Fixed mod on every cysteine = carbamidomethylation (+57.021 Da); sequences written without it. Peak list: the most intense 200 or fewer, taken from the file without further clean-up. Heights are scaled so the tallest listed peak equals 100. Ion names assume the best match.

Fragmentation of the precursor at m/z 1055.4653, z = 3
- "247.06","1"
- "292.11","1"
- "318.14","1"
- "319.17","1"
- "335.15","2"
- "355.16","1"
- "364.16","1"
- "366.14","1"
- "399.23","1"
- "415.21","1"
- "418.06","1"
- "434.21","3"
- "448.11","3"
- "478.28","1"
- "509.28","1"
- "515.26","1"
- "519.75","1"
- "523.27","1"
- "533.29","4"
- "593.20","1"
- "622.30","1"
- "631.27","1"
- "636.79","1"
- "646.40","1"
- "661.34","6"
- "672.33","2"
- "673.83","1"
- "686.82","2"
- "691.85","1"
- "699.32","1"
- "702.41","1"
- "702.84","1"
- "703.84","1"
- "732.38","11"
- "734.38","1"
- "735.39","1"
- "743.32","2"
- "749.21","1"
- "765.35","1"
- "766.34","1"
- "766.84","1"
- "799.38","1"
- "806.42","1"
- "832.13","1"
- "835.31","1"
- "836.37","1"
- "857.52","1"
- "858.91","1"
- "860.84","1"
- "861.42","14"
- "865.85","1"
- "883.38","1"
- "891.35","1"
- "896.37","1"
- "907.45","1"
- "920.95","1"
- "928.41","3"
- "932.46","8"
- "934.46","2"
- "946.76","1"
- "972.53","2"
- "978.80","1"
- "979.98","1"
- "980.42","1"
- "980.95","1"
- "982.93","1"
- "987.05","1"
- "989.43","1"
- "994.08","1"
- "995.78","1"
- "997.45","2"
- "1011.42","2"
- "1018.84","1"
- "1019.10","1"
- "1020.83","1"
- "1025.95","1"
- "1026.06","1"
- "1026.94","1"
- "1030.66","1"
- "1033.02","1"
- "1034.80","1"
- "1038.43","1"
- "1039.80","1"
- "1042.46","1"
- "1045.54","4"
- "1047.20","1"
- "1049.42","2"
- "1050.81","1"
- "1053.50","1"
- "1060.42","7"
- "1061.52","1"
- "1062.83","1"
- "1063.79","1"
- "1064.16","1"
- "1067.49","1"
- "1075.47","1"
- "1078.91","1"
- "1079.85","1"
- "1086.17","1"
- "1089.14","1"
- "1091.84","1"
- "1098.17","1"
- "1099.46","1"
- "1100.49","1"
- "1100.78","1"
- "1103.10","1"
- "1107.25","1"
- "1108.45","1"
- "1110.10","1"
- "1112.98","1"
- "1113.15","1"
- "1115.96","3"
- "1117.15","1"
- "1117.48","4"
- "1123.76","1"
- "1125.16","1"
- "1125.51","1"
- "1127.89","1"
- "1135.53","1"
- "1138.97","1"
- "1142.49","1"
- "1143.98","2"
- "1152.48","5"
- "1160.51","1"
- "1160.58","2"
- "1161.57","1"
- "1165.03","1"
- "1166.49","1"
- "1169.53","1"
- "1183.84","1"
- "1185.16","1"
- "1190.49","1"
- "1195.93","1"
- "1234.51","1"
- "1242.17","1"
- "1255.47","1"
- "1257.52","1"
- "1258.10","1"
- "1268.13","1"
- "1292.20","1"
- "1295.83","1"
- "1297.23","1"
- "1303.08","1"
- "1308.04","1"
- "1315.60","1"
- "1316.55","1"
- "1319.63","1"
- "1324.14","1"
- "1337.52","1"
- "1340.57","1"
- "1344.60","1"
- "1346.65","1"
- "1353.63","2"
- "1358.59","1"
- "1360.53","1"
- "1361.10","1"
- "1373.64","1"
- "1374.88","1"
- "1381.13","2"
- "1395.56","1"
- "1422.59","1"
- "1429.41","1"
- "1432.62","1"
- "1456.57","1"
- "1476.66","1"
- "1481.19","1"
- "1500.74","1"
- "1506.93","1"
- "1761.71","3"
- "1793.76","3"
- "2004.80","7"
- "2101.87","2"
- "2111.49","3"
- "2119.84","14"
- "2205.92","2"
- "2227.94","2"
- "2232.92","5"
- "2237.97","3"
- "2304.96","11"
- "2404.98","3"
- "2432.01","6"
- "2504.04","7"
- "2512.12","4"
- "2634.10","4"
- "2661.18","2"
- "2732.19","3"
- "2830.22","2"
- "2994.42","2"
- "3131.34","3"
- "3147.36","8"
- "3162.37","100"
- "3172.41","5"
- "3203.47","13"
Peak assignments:
* 335.15 = y2
* 434.21 = y3
* 533.29 = y4
* 661.34 = y5
* 732.38 = y6
* 861.42 = y7
* 932.46 = y8
* 1045.54 = y9
* 523.27 = y9^2
* 1160.58 = y10
* 1346.65 = y11
* 673.83 = y11^2
* 1793.76 = y15
* 997.45 = y17^2
* 1025.95 = y18^2
* 928.41 = b8
* 636.79 = b11^2
* 766.34 = b13^2
* 1761.71 = b15
* 2004.80 = b17
* 2119.84 = b18
* 1060.42 = b18^2
* 2232.92 = b19
* 1152.48 = b20^2
* 2504.04 = b22
* 1316.55 = b23^2
* 2830.22 = b25
* 1353.63 = b12-18
* 1108.45 = b19-17^2
* 1143.98 = b20-17^2
* 1308.04 = b23-17^2
* 448.11 = int CDDG
* 766.84 = b13^2 iso1
Suggested sequence: VEVYHDGQWGTVCDDGWDLAEAQVVCR [0.99]
Modified residues: only the fixed ones; Molecular formula: C136H198N38O46S2; Calculated monoisotopic mass: 3163.3764 Da; Error: -0.7 ppm; Share of listed intensity explained: 29%; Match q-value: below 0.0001

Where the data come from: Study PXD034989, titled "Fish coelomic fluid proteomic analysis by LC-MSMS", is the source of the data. The enzyme used for digestion was trypsin. Source instrument: timsTOF Pro.